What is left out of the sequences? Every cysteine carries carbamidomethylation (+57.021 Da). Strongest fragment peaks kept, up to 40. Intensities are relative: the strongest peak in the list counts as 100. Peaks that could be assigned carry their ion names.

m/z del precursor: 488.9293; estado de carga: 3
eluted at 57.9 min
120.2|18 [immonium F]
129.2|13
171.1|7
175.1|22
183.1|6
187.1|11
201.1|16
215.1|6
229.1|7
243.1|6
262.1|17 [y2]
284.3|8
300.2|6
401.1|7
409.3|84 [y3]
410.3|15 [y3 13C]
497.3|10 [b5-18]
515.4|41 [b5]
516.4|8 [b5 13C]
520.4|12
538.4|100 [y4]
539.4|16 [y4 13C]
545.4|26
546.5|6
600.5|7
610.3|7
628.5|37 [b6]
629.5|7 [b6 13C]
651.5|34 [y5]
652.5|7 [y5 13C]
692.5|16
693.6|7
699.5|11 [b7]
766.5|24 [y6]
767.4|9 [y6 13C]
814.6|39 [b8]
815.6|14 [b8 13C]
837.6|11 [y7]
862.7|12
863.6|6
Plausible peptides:
- KVDTALADLEFSR (prob. 99%)
Chemical formula: C64H105N17O22
Error: +2.8 ppm
Neutral mass: 1463.766 Da

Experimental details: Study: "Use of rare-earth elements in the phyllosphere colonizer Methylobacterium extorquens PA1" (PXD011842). The biological source of the sample is Methylorubrum extorquens PA1. The sample: strain: PA1; material: bacterial cells. Digestion enzyme: trypsin. Instrument = Orbitrap Fusion; fragmentation = HCD. Expect fragment mass errors of up to 0.5 m/z.